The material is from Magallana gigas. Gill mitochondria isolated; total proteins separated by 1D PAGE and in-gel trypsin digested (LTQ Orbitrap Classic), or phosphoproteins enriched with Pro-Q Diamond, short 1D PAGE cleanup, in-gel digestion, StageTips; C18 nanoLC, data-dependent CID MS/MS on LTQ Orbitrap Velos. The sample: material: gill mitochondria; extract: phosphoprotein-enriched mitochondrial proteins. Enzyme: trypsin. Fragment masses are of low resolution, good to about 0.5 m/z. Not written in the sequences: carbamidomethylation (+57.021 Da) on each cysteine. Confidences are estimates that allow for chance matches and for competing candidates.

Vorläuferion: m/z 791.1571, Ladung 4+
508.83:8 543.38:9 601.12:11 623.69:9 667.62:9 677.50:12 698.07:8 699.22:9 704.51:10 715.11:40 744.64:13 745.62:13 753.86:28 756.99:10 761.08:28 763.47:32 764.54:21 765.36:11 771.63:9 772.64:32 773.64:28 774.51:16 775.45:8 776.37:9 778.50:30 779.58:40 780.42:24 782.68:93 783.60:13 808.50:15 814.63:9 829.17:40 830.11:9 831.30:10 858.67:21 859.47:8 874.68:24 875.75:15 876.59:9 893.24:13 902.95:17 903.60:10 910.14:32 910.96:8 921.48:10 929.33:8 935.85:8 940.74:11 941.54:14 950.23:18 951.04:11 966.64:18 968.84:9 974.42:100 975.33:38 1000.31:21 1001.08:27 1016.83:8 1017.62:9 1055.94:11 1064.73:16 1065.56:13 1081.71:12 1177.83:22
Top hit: QIVDRPVPEQTNQIDVEDRPELAWWK - 0.99
Mods: none
Chemical formula: C141H217N39O44
Mass error: +1.6 ppm
Matched intensity: 26%
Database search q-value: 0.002
Measured neutral mass: 3160.599 Da
Ions assigned: y24 3+ = 974.42 | y13 2+ = 829.17 | y11 2+ = 715.11 | y12 2+ = 772.64 | y19 2+ = 1177.83 | y15 2+ = 950.23 | y17 2+ = 1064.73 | b7 = 808.50 | y14 2+ = 893.24 | b9-H2O 2+ = 508.83 | y7 = 929.33